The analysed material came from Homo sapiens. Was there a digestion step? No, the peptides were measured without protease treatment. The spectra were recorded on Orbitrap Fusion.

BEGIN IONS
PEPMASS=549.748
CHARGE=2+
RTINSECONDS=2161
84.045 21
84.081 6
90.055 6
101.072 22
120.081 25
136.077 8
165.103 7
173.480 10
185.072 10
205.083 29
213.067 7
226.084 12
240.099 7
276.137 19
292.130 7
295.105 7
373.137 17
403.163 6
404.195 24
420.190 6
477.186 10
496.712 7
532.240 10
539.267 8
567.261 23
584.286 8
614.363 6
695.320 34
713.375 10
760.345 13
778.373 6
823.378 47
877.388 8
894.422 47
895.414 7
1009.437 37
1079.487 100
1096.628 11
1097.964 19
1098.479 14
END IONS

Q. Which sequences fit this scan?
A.
* FQQYQQADA | confident

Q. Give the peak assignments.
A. b7 (894.42); b6 (823.38); b8 (1009.44); b5 (695.32); y2 (205.08); immonium F (120.08); b3 (404.20); b4 (567.26); immonium Q (101.07); immonium Q-NH3 (84.05); b2 (276.14); y5 (532.24); a4 (539.27); immonium Y (136.08); b7-NH3 (877.39); QY internal (292.13); QQY internal (420.19); y1 (90.06)

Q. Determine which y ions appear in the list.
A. y1, y2 and y5.